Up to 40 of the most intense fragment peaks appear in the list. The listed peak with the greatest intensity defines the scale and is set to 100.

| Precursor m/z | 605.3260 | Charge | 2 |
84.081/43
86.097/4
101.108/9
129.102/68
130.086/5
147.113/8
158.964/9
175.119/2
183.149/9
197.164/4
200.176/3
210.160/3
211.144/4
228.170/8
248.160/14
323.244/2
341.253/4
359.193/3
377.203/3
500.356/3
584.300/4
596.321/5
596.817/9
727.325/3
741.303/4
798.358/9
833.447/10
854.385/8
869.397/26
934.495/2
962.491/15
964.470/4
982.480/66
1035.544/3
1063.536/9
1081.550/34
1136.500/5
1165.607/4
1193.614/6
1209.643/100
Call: KVIAANVDETK with a sodium ion in place of a proton (+21.982 Da); the site is not settled
Estimated probability: 0.90
Other contenders: none in contention
Protein: ABC uptake transporter, substrate-binding protein (NVIE_024150, A0A060HND3)
Residues: 265-275
Assignments: [(84.081, "immonium K-NH3"), (86.097, "immonium L/I"), (101.108, "a1"), (129.102, "y1-H2O"), (130.086, "y1-NH3"), (147.113, "y1"), (200.176, "a2"), (210.160, "b2-H2O"), (211.144, "b2-NH3"), (228.170, "b2"), (248.160, "y2"), (323.244, "b3-H2O"), (341.253, "b3"), (359.193, "y3-H2O"), (377.203, "y3"), (596.321, "parent-H2O++"), (596.817, "parent-NH3++"), (727.325, "y6"), (798.358, "y7"), (833.447, "b8"), (869.397, "y8"), (934.495, "a9"), (962.491, "b9"), (964.470, "y9-H2O"), (982.480, "y9"), (1035.544, "a10"), (1063.536, "b10"), (1081.550, "y10"), (1209.643, "parent")]

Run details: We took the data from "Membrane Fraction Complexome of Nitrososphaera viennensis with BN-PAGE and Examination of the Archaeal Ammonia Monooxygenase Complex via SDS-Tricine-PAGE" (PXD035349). Sample origin: Nitrososphaera viennensis EN76. Experimental condition: strain: EN76; material: membrane fraction; medium: freshwater medium with ammonium chloride and pyruvate; setting: continuous bioreactor culture; extract: n-dodecyl-beta-D-maltoside solubilised membrane proteins, gel bands. For digestion, trypsin was used. Instrument: Q Exactive HF. Multiply charged fragments may be listed at their singly charged m/z, since the data were charge-deconvoluted.